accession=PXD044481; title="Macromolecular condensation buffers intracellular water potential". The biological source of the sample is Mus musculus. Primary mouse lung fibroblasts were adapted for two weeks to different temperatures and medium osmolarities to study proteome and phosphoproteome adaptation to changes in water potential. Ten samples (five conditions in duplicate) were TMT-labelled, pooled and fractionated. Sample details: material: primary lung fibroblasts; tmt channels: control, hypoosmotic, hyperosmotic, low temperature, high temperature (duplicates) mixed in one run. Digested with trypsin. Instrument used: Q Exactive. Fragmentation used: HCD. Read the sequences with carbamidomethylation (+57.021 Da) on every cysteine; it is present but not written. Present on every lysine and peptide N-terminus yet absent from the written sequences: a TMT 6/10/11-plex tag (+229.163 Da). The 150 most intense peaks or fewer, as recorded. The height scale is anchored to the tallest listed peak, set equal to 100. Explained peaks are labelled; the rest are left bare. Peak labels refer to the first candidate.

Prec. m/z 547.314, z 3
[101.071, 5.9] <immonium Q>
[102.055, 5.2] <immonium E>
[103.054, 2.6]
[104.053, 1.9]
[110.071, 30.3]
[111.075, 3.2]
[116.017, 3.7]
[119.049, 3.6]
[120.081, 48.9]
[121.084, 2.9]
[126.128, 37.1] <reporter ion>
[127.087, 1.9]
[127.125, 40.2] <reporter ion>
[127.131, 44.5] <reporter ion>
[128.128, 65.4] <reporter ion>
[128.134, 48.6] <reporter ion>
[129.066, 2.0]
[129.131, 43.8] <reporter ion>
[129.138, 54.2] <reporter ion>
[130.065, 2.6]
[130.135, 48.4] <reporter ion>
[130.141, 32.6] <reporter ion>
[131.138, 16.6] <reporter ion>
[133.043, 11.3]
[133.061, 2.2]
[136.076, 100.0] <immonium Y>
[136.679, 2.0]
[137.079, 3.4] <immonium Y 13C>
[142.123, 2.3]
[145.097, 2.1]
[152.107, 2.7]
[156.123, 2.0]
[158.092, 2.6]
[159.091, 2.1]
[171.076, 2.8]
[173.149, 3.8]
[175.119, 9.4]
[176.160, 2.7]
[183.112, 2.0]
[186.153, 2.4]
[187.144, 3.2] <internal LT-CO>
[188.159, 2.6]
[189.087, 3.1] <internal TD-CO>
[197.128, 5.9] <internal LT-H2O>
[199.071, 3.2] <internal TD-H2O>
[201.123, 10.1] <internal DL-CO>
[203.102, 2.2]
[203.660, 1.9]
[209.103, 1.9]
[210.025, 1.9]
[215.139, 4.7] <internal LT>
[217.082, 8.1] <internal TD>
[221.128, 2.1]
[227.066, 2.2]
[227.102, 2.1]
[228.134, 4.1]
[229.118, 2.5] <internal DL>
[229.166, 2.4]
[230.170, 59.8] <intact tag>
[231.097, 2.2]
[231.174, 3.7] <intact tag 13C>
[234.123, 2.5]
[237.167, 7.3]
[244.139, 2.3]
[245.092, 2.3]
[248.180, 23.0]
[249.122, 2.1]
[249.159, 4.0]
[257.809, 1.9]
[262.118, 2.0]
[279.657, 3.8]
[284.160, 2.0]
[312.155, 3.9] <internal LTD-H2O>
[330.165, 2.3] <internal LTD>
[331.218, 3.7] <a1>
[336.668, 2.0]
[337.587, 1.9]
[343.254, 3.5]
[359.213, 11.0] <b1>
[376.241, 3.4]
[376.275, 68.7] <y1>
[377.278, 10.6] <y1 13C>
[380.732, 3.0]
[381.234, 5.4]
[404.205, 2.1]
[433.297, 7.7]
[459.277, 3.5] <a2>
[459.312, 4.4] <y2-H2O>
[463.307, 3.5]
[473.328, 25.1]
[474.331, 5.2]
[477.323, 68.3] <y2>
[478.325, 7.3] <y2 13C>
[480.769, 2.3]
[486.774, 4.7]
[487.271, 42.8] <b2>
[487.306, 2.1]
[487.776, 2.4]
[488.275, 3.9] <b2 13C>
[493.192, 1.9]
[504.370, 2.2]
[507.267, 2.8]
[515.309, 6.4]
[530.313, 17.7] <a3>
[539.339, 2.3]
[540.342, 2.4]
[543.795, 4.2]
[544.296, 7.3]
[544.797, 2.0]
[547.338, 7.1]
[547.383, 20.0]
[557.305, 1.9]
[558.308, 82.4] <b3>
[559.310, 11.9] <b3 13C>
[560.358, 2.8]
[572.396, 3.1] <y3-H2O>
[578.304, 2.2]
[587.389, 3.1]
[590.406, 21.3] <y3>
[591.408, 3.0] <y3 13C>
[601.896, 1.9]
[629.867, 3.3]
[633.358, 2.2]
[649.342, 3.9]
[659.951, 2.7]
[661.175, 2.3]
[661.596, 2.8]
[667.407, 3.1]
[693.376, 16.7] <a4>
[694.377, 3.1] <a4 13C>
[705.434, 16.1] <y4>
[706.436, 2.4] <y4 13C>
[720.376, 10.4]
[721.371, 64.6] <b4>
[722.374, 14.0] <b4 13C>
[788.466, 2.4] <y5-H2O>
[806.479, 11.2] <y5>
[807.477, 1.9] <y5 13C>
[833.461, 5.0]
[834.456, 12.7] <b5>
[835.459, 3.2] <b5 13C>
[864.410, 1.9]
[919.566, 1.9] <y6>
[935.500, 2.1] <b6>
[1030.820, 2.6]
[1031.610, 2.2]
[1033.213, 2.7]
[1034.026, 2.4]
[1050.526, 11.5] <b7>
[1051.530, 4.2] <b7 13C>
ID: EQAYLTDLTK, very strong, 99%
Formula: C68[13C]8H124N14[15N]2O23; Theoretical neutral mass: 1638.9234 Da; Matched intensity: 74%; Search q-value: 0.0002; Protein match: Gamma-tubulin complex component 6 (Tubgcp6, G5E8P0); Residues: 1365-1374; Species: Mus musculus